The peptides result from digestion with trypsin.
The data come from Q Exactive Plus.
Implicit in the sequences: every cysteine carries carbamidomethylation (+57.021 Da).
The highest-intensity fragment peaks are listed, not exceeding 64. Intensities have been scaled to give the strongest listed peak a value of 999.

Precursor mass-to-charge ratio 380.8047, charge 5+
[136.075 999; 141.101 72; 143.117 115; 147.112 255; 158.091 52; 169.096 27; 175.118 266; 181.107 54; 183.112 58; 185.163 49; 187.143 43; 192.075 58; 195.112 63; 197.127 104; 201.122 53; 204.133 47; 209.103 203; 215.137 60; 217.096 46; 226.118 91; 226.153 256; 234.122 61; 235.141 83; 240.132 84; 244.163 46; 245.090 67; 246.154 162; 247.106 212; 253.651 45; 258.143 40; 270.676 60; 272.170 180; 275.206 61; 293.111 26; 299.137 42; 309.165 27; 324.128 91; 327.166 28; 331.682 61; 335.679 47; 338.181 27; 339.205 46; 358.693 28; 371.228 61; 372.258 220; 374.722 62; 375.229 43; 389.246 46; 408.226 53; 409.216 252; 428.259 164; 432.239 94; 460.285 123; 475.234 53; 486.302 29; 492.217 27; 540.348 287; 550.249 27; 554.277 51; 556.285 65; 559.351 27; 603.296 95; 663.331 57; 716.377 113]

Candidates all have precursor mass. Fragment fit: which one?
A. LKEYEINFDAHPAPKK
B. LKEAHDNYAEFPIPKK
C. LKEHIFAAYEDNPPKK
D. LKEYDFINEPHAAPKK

Selected: A, LKEYEINFDAHPAPKK.

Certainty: confident
Marked peaks:
136.075,imm Y
147.112,y1
270.676,y5(2+)
275.206,y2
324.128,internal DAH
339.205,y6(2+)
371.228,b3
372.258,y3
374.722,y7(2+)
432.239,y8(2+)
540.348,y5
550.249,internal KEYE
554.277,y10-17(2+)
603.296,b10-18(2+)
663.331,b5